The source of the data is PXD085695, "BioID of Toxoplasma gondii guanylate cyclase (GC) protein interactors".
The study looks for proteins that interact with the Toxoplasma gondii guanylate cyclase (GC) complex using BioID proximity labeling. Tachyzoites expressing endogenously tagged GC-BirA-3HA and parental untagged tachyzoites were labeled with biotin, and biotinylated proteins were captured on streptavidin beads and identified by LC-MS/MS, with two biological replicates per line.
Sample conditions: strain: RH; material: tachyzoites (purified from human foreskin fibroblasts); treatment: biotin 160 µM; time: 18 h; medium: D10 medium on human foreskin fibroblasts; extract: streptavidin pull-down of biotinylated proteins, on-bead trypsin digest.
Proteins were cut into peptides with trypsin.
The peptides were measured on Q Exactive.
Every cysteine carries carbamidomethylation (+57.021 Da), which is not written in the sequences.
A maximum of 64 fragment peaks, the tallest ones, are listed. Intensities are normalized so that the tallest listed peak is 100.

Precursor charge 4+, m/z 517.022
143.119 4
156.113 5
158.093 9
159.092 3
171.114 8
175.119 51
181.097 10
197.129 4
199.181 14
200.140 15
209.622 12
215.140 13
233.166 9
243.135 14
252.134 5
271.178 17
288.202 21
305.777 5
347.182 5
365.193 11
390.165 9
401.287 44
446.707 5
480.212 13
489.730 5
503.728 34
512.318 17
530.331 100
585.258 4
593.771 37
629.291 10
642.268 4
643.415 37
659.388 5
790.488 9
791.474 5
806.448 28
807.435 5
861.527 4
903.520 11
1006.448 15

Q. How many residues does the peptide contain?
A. Residues: 18.

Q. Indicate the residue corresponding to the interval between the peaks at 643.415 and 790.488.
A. The observed gap, 147.073, agrees with the residue mass of phenylalanine (F), 147.068.

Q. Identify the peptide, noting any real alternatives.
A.
1. NLHGFAHDNPTAFLEILR | 99%

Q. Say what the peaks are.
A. 158.093 = y1-NH3; 175.119 = y1; 200.140 = a2; 215.140 = int LE-CO; 243.135 = int LE; 271.178 = y2-NH3; 288.202 = y2; 347.182 = b3-H2O; 365.193 = b3; 401.287 = y3; 446.707 = b8++; 503.728 = b9++; 512.318 = y4-H2O; 530.331 = y4; 593.771 = b11-H2O++; 629.291 = b12-H2O++; 643.415 = y5; 790.488 = y6; 861.527 = y7; 1006.448 = b9

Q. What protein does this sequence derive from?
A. Acetyl-coA carboxylase (BN1205_071180, V4YZX5), residues 3324 to 3341.

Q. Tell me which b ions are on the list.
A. b3, b8 and b9.

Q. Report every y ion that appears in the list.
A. y1, y2, y3, y4, y5, y6 and y7.

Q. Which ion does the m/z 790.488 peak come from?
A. The signal at m/z 790.488 corresponds to y6, namely the last 6 residues (FLEILR), charge 1+.